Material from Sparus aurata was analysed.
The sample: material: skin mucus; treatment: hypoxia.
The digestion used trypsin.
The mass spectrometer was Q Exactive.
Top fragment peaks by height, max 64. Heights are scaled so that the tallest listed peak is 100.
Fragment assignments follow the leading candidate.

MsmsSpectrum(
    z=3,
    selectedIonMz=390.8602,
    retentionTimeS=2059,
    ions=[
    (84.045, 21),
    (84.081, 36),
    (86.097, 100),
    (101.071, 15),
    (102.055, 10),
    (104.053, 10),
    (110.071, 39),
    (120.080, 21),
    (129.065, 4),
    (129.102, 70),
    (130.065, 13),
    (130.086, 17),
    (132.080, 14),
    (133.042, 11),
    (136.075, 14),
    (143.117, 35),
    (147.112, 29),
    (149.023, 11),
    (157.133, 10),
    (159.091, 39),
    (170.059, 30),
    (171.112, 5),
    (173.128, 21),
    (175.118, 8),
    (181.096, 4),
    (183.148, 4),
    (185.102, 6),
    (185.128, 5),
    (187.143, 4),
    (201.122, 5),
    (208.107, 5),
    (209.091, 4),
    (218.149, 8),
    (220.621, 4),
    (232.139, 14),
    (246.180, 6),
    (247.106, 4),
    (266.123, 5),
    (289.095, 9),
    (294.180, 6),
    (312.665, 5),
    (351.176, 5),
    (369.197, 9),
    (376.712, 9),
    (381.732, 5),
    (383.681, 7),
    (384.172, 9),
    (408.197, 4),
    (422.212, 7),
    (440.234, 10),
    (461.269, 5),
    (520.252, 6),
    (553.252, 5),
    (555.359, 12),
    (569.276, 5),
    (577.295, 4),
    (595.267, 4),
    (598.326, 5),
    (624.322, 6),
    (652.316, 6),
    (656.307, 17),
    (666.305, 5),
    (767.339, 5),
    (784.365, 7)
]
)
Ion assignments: 175.118 [y1] | 232.139 [y2] | 369.197 [y3] | 185.102 [y3++] | 440.234 [y4] | 220.621 [y4++] | 569.276 [y5] | 656.307 [y6] | 784.365 [y7] | 767.339 [y7-NH3] | 383.681 [y7-H2O++] | 384.172 [y7-NH3++] | 266.123 [AHG internal] | 84.045 [immonium E-H2O] | 86.097 [immonium L/I] | 101.071 [immonium Q] | 102.055 [immonium E] | 110.071 [immonium H] | 159.091 [immonium W]
Ranked matches:
* WSLQSEAHGR (confident, 99%)
Modifications: none | Chemical formula: C50H75N17O16 | Calculated mass: 1169.5578 Da | Matched intensity: 39% | Cleavages seen: 7 of 9 | From protein: Fascin (FSCN1, A0A671WDE7) | Residues: 104-113 | Taxon: Sparus aurata | Stretches of unproven order: W1-L3